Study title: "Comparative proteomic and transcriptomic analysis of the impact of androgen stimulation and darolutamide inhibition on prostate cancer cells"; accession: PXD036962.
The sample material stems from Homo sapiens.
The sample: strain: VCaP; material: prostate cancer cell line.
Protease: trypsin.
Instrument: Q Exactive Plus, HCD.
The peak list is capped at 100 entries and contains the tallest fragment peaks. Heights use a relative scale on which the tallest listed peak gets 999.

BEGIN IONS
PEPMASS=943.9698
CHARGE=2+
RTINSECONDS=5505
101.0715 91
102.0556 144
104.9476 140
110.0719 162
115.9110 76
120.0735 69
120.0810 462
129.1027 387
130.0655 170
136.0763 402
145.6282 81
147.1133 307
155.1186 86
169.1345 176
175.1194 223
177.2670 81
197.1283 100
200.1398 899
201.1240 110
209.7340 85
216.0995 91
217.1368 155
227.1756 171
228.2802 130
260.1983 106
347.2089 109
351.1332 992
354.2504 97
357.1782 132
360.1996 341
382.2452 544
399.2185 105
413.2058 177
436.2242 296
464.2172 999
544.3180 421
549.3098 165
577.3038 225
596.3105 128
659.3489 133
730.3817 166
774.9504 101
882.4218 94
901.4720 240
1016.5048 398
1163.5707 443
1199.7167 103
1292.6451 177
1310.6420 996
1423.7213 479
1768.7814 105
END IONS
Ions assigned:
464.2172  b4+
1310.6420  y12+
351.1332  b3+
200.1398  b2+
1423.7213  y13+
120.0810  F immonium
1163.5707  y11+
544.3180  y6+
1016.5048  y10+
360.1996  y4+
436.2242  a4+
901.4720  y9+
577.3038  b5+
175.1194  y1+
1292.6451  y12-H2O+
227.1756  internal LI
549.3098  a5+
102.0556  E immonium
659.3489  y7+
357.1782  internal DAIG
Interpretation: KAC(+47.98)LIFFDEIDAIGGAR
P(correct): 90%
Elemental formula: C83H131N21O27S; Matched intensity: 64%; Bonds covered: 11 of 16; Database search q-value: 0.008; Protein match: 26S proteasome regulatory subunit 7 (PSMC2, P35998); Protein positions: 268-284; Taxon: Homo sapiens; Observed mass: 1885.925 Da; Stretches of unproven order: K1-A2, E9-I10, A12-I13, G14-A16